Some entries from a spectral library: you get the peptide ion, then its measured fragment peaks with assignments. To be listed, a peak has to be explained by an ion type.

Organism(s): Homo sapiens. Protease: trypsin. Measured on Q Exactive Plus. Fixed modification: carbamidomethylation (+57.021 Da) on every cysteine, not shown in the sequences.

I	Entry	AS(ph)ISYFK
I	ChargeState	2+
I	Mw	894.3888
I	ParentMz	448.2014
#M/Z;Height;ion
726.378;121;y6-H3PO4
657.355;102;y5
544.275;1000;y4
457.242;237;y3
294.181;600;y2
276.169;101;y2-H2O
251.102;147;int SY
239.044;26;b2
223.107;83;int SY-CO
147.113;217;y1
141.065;95;b2-H3PO4
136.073;518;Y immonium
130.085;128;y1-NH3
129.102;243;y1-H2O
120.081;226;F immonium
Certainty: very high

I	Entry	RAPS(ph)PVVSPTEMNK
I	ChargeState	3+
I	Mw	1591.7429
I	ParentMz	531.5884
#M/Z;Height;ion
806.369;970;y7
719.338;840;y6
688.319;549;b6
622.283;342;y5
590.341;1000;b6-H3PO4
521.238;141;y4
394.220;725;b4-H3PO4
392.199;303;y3
360.172;515;y6^2
328.151;88;int PTE
261.156;211;y2
246.139;649;b5-H3PO4^2
228.145;134;b2
199.106;56;int PT
185.092;89;int SP
181.097;64;int PT-H2O
157.097;76;int SP-CO
147.113;77;y1
129.102;340;y1-H2O
Certainty: very high